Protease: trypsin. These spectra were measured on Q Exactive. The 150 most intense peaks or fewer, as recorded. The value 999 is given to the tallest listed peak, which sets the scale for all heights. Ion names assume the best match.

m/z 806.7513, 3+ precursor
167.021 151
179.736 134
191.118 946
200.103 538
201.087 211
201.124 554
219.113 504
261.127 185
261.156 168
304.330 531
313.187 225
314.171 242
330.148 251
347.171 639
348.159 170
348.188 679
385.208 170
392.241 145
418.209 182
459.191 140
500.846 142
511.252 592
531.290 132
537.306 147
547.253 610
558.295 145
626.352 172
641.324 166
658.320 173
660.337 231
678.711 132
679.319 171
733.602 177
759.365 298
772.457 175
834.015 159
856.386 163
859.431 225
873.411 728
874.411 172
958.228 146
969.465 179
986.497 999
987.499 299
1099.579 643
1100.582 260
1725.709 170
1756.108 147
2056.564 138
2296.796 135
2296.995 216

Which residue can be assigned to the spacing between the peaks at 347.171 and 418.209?
The peaks are 71.038 apart, matching alanine (A) with residue mass 71.037.

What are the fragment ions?
a2 (191.118), internal QA (200.103), internal AE (201.087), internal SL (201.124), b2 (219.113), internal LM(+15.99) (261.127), y2 (261.156), internal IAQ (313.187), internal AEI (314.171), b3-17 (330.148), b3 (347.171), internal LM(+15.99)S (348.159), y3 (348.188), internal AEIA (385.208), b4 (418.209), y4 (511.252), b5 (547.253), y5 (658.320), b6 (660.337), y6 (759.365), y7-17 (856.386), b8 (859.431), y7 (873.411), y7 13C (874.411), y8-17 (969.465), y8 (986.497), y8 13C (987.499), y9 (1099.579), y9 13C (1100.582)

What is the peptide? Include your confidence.
AFQAEIAQLM(+15.99)SLIINTFYSNK (99%)

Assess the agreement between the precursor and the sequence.
The expected m/z is 806.7506, making the error +0.8 ppm.

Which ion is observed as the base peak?
Ion y8 is the peak at m/z 986.497: the last 8 residues (INTFYSNK), charge 1+.

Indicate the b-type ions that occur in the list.
b2, b3, b4, b5, b6 and b8.